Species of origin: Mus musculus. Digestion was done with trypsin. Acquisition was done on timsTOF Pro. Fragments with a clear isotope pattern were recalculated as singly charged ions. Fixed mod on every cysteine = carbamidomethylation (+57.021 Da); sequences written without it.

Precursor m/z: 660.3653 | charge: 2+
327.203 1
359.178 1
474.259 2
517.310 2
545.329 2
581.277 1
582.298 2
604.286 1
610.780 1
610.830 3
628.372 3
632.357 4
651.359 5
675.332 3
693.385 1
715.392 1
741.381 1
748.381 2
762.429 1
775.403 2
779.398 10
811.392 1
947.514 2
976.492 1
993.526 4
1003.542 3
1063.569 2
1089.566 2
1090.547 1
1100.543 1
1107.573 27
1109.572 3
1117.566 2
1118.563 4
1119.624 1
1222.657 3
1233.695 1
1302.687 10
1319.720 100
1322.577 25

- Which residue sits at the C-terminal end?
  Lysine (K).

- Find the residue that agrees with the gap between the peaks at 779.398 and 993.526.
  With a residue mass of 214.132, lysine (K) with hydroxyisobutyrylation matches the gap of 214.128.

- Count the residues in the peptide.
  Residue count: 11.

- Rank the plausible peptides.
  VINK[hydroxyisobutyryl]M[Oxidation]SPTSLK (confidence 0.90)

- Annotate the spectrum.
  327.203 -> b3 | 545.329 -> y5 | 610.830 -> y10++ | 632.357 -> y6 | 651.359 -> precursor-H2O++ | 775.403 -> b6 | 779.398 -> y7 | 976.492 -> y8-NH3 | 993.526 -> y8 | 1089.566 -> y9-H2O | 1090.547 -> y9-NH3 | 1107.573 -> y9 | 1319.720 -> precursor

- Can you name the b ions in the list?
  b3 and b6.